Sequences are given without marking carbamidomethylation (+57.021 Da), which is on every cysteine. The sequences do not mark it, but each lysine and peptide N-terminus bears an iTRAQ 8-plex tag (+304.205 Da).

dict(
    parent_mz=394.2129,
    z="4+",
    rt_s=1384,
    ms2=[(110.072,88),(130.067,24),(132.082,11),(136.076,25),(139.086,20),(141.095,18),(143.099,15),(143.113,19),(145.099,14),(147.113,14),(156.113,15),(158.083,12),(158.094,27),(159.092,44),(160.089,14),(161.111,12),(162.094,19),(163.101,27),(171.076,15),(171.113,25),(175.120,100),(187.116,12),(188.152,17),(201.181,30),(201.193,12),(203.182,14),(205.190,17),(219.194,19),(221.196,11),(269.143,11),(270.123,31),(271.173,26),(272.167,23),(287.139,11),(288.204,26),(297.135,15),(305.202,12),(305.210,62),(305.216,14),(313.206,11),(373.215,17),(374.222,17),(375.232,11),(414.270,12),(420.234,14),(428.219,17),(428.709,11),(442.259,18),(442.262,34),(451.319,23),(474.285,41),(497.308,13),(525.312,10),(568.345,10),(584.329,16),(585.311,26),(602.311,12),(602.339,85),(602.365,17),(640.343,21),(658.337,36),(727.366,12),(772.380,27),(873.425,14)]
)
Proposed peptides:
1) HTDNTVQWLR, 99%
Mods: only the fixed ones; Calculated mass: 1572.8315 Da; Precursor error: -5.7 ppm; Backbone bonds with an ion: 8 of 9; Neutral mass: 1572.822 Da
Ions assigned: 110.072 is imm(H) | 158.094 is y1-NH3 | 159.092 is imm(W) | 175.120 is y1 | 271.173 is y2-NH3 | 272.167 is b2²⁺ | 288.204 is y2 | 305.210 is cleaved tag | 414.270 is a1 | 428.219 is b5-H2O²⁺ | 428.709 is b5-NH3²⁺ | 474.285 is y3 | 525.312 is b2-H2O | 584.329 is y4-H2O | 585.311 is y4-NH3 | 602.339 is y4 | 640.343 is b3-H2O | 658.337 is b3 | 772.380 is b4 | 873.425 is b5

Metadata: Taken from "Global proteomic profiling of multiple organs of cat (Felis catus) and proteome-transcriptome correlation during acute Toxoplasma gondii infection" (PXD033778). Taxonomy: Felis catus. Experimental condition: time: 7 days post-infection. Digested with trypsin. Acquisition instrument: TripleTOF 5600.